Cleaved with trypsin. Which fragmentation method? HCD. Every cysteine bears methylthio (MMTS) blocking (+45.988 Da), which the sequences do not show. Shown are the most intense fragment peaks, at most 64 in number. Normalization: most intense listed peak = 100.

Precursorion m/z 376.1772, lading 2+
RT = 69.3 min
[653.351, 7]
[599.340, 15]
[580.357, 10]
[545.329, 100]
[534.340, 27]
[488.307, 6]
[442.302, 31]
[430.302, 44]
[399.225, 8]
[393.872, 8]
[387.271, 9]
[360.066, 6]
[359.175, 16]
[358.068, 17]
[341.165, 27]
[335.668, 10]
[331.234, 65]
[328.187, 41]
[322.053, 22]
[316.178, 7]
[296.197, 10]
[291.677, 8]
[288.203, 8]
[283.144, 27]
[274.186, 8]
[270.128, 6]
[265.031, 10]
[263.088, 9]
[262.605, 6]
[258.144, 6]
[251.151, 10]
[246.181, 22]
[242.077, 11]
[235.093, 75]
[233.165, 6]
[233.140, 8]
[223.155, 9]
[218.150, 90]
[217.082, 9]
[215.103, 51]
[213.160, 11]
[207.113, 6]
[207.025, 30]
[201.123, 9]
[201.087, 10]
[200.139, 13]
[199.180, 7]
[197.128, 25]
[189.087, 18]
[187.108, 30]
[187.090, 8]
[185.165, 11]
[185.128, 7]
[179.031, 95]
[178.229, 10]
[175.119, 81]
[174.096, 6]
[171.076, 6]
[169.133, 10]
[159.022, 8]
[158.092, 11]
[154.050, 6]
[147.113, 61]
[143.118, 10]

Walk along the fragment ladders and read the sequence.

Precursor record: m/z 376.1772 | charge 2+ | neutral mass 750.340 Da.

Starting from water plus a proton (19.018), the y series reads from the C-terminus:
y1 147.113: +128.095 = K
y2 218.150: +71.037 = A
y3 331.234: +113.084 = L/I
y4 430.302: +99.068 = V
y5 545.329: +115.027 = D
Remaining mass between the last y ion and MH+: 206.02 = a gap, perhaps C(+45.99) + G

The b ladder begins at 1.007 (a proton) and is read from the N-terminus:
b2 207.025: +206.018 = a gap, perhaps C(+45.99) + G
b3 322.053: +115.028 = D

Reading, N- to C-terminus: [206.018 Da]DVLAK (unresolved stretches are given as masses). Read L as L or I.

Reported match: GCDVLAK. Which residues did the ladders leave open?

- GC(mmts): calculated 206.018, observed 206.018
The whole peptide comes to 750.340 Da, against 750.340 measured.

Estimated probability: 0.98
Marked peaks: 147.11 y1, 179.03 a2, 200.14 y2-H2O, 201.12 y2-NH3, 207.03 b2, 218.15 y2, 322.05 b3, 328.19 int DVL, 331.23 y3, 399.23 int DVLA, 430.30 y4, 545.33 y5